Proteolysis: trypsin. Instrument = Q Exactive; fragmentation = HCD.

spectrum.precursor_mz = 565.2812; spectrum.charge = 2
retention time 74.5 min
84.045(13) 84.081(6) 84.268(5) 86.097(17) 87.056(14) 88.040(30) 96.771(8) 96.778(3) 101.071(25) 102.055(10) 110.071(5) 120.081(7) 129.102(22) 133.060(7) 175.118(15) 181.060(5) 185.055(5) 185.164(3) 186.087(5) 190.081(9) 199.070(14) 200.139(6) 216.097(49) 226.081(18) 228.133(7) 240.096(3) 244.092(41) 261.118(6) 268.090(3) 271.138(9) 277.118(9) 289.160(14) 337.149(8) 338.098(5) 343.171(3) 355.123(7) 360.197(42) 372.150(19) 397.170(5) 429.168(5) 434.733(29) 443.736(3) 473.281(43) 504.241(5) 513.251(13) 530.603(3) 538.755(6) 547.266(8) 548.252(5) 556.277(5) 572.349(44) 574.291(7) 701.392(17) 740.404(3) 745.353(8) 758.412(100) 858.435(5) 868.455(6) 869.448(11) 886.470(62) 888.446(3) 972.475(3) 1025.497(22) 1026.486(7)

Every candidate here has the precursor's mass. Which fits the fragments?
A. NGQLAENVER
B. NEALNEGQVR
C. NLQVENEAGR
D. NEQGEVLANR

Candidate D: NEQGEVLANR. Matched b and y ions per candidate: 1 for A, 4 for B, 2 for C and 12 for D.

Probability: 99%
Fragment assignments: 84.045: immonium E-H2O, 86.097: immonium L/I, 87.056: a(1), 101.071: immonium Q, 102.055: immonium E, 175.118: y(1), 186.087: int. QG, 216.097: a(2), 226.081: b(2)-H2O, 244.092: b(2), 289.160: y(2), 343.171: y(3)-NH3, 355.123: b(3)-NH3, 360.197: y(3), 372.150: b(3), 429.168: b(4), 434.733: y(8)-H2O^2, 443.736: y(8)^2, 473.281: y(4), 556.277: p-H2O^2, 572.349: y(5), 701.392: y(6), 740.404: y(7)-H2O, 758.412: y(7), 868.455: y(8)-H2O, 869.448: y(8)-NH3, 886.470: y(8)